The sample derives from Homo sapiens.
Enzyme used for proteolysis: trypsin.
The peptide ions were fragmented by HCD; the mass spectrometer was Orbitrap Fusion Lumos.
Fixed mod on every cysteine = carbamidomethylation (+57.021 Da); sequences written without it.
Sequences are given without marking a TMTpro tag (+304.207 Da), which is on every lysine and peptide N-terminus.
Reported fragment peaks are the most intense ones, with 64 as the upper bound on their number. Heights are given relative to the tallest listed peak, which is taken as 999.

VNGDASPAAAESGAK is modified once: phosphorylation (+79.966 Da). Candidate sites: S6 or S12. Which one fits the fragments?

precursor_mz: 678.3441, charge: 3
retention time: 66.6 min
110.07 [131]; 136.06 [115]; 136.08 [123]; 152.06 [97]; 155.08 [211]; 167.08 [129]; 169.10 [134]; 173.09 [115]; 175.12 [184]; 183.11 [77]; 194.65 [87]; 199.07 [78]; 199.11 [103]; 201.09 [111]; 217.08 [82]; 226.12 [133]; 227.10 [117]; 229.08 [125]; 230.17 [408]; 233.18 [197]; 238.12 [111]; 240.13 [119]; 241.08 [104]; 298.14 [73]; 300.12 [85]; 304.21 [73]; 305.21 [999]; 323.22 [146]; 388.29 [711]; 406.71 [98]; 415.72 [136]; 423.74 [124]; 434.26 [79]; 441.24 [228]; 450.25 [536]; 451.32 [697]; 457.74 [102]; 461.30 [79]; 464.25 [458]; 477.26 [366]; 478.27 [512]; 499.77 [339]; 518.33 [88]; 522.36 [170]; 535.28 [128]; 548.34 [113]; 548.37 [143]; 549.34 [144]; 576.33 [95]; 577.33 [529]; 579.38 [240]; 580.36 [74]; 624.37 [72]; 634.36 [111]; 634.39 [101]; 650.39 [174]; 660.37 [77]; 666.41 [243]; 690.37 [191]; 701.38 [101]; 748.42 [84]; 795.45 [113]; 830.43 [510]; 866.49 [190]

The modification lies on S6, hence VNGDAS[Phospho]PAAAESGAK. The site that agrees with y4 at 666.41, y5 at 795.45 and y6 at 866.49 is S6 and not S12.

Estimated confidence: almost certain
Peak annotations:
mz,ion
305.21,cleaved tag
451.32,y1
830.43,b6-H3PO4
666.41,y4
579.38,y3
690.37,b4
866.49,y6
522.36,y2
795.45,y5
518.33,b2